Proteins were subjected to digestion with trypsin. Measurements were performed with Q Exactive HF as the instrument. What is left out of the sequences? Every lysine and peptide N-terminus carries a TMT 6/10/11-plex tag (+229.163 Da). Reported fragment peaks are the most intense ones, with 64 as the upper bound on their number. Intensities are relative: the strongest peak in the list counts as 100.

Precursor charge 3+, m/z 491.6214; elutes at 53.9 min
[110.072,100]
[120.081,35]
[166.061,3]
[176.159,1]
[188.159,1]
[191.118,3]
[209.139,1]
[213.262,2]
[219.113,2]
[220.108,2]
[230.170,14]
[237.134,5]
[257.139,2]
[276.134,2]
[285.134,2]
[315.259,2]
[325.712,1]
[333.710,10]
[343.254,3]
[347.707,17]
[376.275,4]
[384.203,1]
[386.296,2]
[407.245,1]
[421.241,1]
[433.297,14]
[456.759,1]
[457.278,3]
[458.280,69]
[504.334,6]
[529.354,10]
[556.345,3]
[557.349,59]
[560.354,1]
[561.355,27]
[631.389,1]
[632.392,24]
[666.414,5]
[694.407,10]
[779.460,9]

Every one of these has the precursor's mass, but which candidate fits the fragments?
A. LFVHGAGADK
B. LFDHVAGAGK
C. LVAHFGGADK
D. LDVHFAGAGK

Result: D, LDVHFAGAGK. For the b and y ions, the match counts are 2 for A, 8 for B, 3 for C and 13 for D.

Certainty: 99%
Marked peaks:
110.072  immonium H
120.081  immonium F
191.118  int FA-CO
209.139  int VH-CO
219.113  int FA
230.170  whole tag
237.134  int VH
257.139  int HF-CO
276.134  int FAG
285.134  int HF
315.259  a1
343.254  b1
347.707  b4^2
376.275  y1
384.203  int VHF
421.241  b5^2
433.297  y2
456.759  b6^2
458.280  b2
504.334  y3
529.354  a3
557.349  b3
561.355  y4
632.392  y5
666.414  a4
694.407  b4
779.460  y6